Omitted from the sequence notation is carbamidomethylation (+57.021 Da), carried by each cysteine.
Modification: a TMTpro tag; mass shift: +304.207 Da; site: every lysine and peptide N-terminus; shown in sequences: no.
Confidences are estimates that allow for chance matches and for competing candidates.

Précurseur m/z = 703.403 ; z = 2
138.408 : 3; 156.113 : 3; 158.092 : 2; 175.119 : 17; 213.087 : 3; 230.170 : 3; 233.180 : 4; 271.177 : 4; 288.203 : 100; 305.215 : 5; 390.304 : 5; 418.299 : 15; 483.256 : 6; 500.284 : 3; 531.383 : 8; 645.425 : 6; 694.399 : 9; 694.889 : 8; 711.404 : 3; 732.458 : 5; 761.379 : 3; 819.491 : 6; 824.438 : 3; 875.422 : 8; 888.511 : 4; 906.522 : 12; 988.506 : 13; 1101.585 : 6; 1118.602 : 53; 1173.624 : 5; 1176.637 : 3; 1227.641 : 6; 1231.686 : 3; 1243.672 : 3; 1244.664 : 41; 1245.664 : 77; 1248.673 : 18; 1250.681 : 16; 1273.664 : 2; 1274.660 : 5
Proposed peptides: {"LLNSSSPDLR": "near certain"}
Modifications: only the fixed ones
Chemical formula: C54[13C]7H105N15[15N]2O20
Monoisotopic mass: 1404.7897 Da
Intensity explained: 61%
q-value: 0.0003
Protein's organism: Mus musculus
Precursor neutral mass: 1404.791 Da
Specificity: one end was not made by the enzyme
What each peak is: y2 288.203, b8 1118.602, y1 175.119, b1 418.299, y9 988.506, b6 906.522, precursor-H2O^2 694.399, b2 531.383, y8 875.422, precursor-NH3^2 694.889, b5 819.491, b3 645.425, b8-NH3 1101.585, y4-NH3 483.256, whole tag 305.215, a1 390.304, b4 732.458, y2-NH3 271.177, b6-H2O 888.511, y7 761.379, int. PD 213.087, b9 1231.686, y4 500.284, y1-NH3 158.092

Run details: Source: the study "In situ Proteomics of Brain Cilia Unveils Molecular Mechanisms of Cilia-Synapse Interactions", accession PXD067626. Origin (species): Mus musculus. Proteins were digested with trypsin. Spectra were acquired by HCD fragmentation.